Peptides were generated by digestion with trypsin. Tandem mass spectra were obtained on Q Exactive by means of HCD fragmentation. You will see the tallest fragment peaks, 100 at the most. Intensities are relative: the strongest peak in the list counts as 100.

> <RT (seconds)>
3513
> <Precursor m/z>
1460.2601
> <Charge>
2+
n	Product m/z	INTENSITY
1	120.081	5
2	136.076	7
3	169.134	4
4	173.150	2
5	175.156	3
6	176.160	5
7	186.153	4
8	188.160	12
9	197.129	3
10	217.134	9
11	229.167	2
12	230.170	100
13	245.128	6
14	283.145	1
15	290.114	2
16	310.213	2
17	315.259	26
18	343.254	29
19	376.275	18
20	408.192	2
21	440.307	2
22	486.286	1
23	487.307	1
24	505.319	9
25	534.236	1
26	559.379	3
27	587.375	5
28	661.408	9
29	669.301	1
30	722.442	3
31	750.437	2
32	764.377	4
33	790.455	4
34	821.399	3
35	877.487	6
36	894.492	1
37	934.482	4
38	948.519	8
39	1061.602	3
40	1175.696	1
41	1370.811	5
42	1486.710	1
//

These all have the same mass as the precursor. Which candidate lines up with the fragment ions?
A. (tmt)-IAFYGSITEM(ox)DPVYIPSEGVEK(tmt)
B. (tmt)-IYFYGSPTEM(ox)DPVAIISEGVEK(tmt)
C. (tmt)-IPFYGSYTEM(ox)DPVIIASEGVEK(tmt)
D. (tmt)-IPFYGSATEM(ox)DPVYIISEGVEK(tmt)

C, that is, (tmt)-IPFYGSYTEM(ox)DPVIIASEGVEK(tmt). The matched b and y ions number 6 for A, 7 for B, 13 for C and 10 for D.

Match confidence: confident
Annotated peaks:
intact tag	230.170
b1	343.254
a1	315.259
y1	376.275
y2	505.319
internal PF-28	217.134
y4	661.408
y7	948.519
Y immonium	136.076
y6	877.487
internal PF	245.128
b3	587.375
F immonium	120.081
y11	1370.811
y5	790.455
internal PV-28	169.134
a3	559.379
y8	1061.602
a4	722.442
internal PV	197.129
internal PVI	310.213
b4	750.437
internal PFY	408.192
b2	440.307
b6	894.492
y2-18	487.307